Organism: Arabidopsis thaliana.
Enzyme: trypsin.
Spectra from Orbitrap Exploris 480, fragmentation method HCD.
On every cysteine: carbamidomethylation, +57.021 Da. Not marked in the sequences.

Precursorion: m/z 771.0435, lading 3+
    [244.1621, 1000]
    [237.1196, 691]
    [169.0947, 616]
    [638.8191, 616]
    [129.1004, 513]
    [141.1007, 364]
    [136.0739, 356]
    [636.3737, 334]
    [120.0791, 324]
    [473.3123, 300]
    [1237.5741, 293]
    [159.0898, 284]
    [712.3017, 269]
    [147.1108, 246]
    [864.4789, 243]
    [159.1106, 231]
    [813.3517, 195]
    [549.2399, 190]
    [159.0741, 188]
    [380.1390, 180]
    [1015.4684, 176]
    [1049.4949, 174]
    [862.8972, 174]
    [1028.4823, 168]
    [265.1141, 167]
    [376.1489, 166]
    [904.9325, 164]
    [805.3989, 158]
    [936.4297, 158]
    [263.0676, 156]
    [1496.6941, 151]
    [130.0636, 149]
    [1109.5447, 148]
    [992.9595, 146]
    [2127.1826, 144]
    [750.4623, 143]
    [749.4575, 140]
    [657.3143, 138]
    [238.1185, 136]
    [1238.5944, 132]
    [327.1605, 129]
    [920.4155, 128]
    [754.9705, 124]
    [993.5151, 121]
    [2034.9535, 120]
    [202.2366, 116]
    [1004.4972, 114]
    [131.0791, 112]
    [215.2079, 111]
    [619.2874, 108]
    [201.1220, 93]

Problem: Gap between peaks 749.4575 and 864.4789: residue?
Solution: Spacing 115.0214 -> aspartate (D), residue mass 115.0269.

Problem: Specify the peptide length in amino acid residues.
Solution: 21 residues long.

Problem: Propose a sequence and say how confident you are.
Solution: ASPALM[Oxidation]DLSTADEEDLYGRLK
Confidence in the match: 99%

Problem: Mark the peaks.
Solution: 129.1004 y1-H2O; 131.0791 a2; 136.0739 imm(Y); 147.1108 y1; 159.0741 b2; 238.1185 b3-H2O; 327.1605 b4; 376.1489 internal LM[Oxidation]D; 473.3123 y4; 636.3737 y5; 657.3143 internal PALM[Oxidation]DL; 749.4575 y6; 805.3989 y14 2+; 862.8972 y15 2+; 864.4789 y7; 936.4297 y16 2+; 992.9595 y17 2+; 993.5151 y8; 1028.4823 y18 2+; 1237.5741 y10; 1496.6941 y13

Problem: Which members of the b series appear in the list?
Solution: b2 and b4.